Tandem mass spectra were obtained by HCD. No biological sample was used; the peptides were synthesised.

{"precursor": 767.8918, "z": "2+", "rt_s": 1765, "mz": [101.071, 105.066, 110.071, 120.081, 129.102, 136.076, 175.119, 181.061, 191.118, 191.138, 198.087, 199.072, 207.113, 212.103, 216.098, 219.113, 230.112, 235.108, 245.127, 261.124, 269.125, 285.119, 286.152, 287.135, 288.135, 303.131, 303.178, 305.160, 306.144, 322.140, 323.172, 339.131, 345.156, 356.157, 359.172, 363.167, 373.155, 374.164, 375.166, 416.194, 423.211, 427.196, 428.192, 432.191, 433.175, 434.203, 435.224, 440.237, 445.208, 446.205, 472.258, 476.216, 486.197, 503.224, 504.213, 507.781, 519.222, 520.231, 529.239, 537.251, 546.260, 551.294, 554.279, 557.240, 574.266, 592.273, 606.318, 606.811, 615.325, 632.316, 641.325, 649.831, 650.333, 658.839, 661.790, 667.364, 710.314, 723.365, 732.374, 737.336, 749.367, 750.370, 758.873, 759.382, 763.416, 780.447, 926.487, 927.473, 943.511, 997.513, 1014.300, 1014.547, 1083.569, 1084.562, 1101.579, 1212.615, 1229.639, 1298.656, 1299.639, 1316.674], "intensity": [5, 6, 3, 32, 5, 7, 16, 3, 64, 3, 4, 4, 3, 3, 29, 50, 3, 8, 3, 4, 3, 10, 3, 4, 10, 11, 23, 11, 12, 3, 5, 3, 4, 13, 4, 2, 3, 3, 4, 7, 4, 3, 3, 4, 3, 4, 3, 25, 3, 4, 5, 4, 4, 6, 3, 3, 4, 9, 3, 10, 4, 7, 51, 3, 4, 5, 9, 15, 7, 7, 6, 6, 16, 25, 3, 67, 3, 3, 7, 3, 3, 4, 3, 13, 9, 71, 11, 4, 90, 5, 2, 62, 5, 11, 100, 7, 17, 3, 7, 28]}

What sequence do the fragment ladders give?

The precursor appears at m/z 767.8918 with charge 2+; its neutral mass is 1533.769 Da.

The y ladder begins at 19.018 (water plus a proton) and is read from the C-terminus:
y1 175.119: +156.101 = R
y2 303.178: +128.059 = Q
y3 440.237: +137.059 = H
y4 554.279: +114.042 = N
y5 667.364: +113.085 = L/I
y6 780.447: +113.083 = L/I
y7 943.511: +163.064 = Y
y8 1014.547: +71.036 = A
y9 1101.579: +87.032 = S
y10 1229.639: +128.060 = Q
y11 1316.674: +87.035 = S
End of the y ladder to MH+: 218.10 = possibly A + F (order not shown)

b series, read from the N-terminus, starting from a proton (1.007):
b2 219.113: +218.106 = possibly A + F (order not shown)
b3 306.144: +87.031 = S
b4 434.203: +128.059 = Q
b6 592.273: +158.070 = possibly A + S, or G + T (order not shown)

Together the steps give {218.106}SQSAYLLNHQR, with each open stretch written as its mass. L is written for L/I.

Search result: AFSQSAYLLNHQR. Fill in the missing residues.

AF accounts for the 218.106 gap (calc. 218.106).
Total: 1533.769 Da calculated, 1533.769 Da from the precursor.

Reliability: very high
Fragment assignments: imm(Q) (101.071), imm(H) (110.071), imm(F) (120.081), imm(Y) (136.076), y1 (175.119), a2 (191.118), internal SQ-H2O (198.087), internal FS-CO (207.113), internal SQ (216.098), b2 (219.113), internal FS (235.108), internal QSA-H2O (269.125), internal SQS-H2O (285.119), y2-NH3 (286.152), internal QSA (287.135), b3-H2O (288.135), internal SQS (303.131), y2 (303.178), b3 (306.144), internal SAY (322.140), internal FSQ-H2O (345.156), internal FSQ (363.167), b4-H2O (416.194), y3-NH3 (423.211), b4 (434.203), internal SAYL (435.224), y3 (440.237), y7(2+) (472.258), b5-H2O (503.224), b5-NH3 (504.213), y8(2+) (507.781), y4-NH3 (537.251), y9(2+) (551.294), y4 (554.279), b6-H2O (574.266), b6 (592.273), y10-H2O(2+) (606.318), y10-NH3(2+) (606.811), y10(2+) (615.325), y11-H2O(2+) (649.831), y5-NH3 (650.333), y11(2+) (658.839), y5 (667.364), y12-H2O(2+) (723.365), y12(2+) (732.374), precursor-NH3(2+) (759.382), y6-NH3 (763.416), y6 (780.447), y7-NH3 (926.487), y7 (943.511), y8-NH3 (997.513), y8 (1014.547), y9-H2O (1083.569), y9-NH3 (1084.562), y9 (1101.579), y10-NH3 (1212.615), y10 (1229.639), y11-H2O (1298.656), y11-NH3 (1299.639), y11 (1316.674)